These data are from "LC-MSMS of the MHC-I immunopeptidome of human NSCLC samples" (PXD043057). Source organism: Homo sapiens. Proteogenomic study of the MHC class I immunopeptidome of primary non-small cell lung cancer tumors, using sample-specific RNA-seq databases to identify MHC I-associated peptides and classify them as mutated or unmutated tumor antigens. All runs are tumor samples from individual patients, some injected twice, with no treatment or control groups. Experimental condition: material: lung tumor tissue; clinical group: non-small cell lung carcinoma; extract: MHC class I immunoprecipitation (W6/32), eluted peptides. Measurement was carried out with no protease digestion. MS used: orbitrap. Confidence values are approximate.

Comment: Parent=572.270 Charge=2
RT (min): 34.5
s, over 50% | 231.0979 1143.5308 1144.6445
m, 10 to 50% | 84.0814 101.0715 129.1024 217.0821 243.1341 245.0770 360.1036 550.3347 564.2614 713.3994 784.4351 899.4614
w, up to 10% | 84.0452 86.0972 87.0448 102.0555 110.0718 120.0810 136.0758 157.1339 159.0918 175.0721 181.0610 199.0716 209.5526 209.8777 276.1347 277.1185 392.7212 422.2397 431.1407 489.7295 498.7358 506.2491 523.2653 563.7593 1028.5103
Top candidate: DEDAYKKQF
Reliability: very high
Elemental formula: C51H74N12O18
Matched intensity: 61%
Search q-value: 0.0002
Protein's organism: Homo sapiens
Ions assigned: 1143.5308 = parent+; 217.0821 = a2+; 899.4614 = y7+; 245.0770 = b2+; 360.1036 = b3+; 713.3994 = y5+; 84.0814 = Imm-K-NH3; 784.4351 = y6+; 101.0715 = Imm-Q; 550.3347 = y4+; 422.2397 = y3+; 431.1407 = b4+; 84.0452 = Imm-E-H2O; 120.0810 = Imm-F; 1028.5103 = y8+; 136.0758 = Imm-Y; 392.7212 = y6++; 277.1185 = y2-NH3+; 276.1347 = y2-H2O+; 563.7593 = parent-NH3++; 102.0555 = Imm-E; 489.7295 = b8++